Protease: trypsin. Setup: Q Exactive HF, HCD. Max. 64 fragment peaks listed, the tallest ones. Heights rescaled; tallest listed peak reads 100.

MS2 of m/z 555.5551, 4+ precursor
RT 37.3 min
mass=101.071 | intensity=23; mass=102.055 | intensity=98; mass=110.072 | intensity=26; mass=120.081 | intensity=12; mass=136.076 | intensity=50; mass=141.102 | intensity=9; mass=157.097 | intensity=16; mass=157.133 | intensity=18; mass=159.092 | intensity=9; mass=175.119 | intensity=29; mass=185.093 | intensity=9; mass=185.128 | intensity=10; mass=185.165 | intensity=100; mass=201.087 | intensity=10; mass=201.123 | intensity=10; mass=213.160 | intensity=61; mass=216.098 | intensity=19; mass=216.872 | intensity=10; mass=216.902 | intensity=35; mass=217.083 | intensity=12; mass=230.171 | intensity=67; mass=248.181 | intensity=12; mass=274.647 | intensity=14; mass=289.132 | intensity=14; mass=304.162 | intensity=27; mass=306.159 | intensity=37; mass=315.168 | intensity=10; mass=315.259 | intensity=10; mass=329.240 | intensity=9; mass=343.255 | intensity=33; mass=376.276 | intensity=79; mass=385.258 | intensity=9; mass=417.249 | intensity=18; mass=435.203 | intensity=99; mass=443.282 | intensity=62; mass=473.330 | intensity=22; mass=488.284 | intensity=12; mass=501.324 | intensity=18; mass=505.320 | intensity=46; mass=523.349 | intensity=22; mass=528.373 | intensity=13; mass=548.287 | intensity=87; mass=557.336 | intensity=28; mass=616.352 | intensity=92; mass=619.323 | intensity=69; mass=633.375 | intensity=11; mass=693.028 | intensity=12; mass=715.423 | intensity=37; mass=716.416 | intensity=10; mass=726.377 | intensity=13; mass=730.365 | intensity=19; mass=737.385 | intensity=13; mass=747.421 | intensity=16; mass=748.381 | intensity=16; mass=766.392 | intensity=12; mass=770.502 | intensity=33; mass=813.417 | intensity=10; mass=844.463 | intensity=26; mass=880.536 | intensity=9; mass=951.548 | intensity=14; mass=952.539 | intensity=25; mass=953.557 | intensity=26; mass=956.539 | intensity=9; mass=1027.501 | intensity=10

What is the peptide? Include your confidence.
1. [+229.1629]-SLADVESQVSVQNQEK[+229.1629]: 99%

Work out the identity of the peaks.
y_1 at 376.28 | y_2 at 505.32 | y_3 at 633.38 | y_4 at 747.42 | b_3 at 501.32 | b_4 at 616.35 | b_5 at 715.42 | b_6 at 844.46 | y_6-H2O at 956.54 | a_3 at 473.33 | int. SQV at 315.17 | imm Q at 101.07 | imm E at 102.06 | cleaved tag at 230.17

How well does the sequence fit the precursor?
Referenced to the computed m/z of 555.5534, the error is +3.0 ppm.

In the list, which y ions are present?
y1, y2, y3 and y4.